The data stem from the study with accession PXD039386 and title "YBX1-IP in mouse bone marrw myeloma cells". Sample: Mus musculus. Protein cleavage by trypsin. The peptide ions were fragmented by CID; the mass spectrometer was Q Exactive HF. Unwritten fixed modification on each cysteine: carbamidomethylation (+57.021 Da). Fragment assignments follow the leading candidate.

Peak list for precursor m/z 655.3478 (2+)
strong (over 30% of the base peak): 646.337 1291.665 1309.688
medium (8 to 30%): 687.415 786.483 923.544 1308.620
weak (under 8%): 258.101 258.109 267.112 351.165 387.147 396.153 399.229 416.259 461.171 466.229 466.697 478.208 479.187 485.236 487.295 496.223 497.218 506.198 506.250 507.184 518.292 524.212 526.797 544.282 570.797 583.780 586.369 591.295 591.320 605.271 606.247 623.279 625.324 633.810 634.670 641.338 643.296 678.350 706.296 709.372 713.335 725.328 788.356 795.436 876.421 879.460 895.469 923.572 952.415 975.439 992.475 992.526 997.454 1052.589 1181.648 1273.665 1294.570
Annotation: {"y(3) +QLR": 416.26, "y(4) +A": 487.30, "y(5) +V": 586.37, "y(6) +T": 687.42, "y(7) +V": 786.48, "y(8) +H": 923.54, "y(9) +E": 1052.59, "y(9)(2+)": 526.80, "y(10)(2+) +E": 591.32, "b(2) +QE": 258.11, "b(3) +E": 387.15, "b(4) +H": 524.21, "b(5) +V": 623.28, "y(3)-NH3": 399.23, "y(9)-NH3(2+)": 518.29, "b(4)-H2O": 506.20, "b(4)-NH3": 507.18, "b(5)-H2O": 605.27, "b(5)-NH3": 606.25, "b(8)-H2O": 876.42, "prec-H2O(2+)": 646.34, "prec": 1309.69, "internal EH": 267.11, "internal EEH": 396.15}
First choice: QEEHVTVAQLR - 0.99
Formula: C55H92N18O19 | Precursor mass error: +1.9 ppm | Share of listed intensity explained: 58% | Order taken from the database: Q9-R11